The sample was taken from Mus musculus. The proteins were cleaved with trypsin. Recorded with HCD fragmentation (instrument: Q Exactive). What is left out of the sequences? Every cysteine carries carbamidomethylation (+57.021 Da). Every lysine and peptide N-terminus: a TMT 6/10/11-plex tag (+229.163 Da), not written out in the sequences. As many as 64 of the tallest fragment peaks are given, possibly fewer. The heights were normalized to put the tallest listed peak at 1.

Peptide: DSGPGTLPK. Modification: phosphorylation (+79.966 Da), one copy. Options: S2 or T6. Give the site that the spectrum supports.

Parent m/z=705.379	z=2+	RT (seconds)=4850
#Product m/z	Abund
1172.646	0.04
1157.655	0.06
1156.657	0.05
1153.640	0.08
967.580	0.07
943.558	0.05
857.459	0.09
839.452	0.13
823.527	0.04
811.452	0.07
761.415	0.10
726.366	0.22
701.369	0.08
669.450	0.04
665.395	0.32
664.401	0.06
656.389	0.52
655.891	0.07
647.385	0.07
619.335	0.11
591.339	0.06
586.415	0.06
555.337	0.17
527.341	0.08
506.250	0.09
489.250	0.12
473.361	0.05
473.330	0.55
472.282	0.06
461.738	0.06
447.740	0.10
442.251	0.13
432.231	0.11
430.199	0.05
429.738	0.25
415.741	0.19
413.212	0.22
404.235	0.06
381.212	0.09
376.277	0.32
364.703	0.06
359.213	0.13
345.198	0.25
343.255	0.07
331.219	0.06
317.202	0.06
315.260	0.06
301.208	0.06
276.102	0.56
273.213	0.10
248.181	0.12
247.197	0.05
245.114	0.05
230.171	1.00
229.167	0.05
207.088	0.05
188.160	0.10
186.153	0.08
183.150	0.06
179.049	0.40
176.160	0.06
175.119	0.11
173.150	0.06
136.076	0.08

Evidence: b2 at 432.231 and b3 at 489.250. Fits T6. Does not fit S2. The modification is placed on T6, which gives DSGPGT[Phospho]LPK.

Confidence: 99%
Marked peaks: 230.171: whole tag, 317.202: a1, 345.198: b1, 376.277: y1, 404.235: a2, 432.231: b2, 473.330: y2, 489.250: b3, 586.415: y3, 656.389: precursor-H3PO4^2, 669.450: y4-H3PO4, 726.366: b6-H3PO4, 823.527: y6-H3PO4, 839.452: b7-H3PO4, 967.580: y8-H3PO4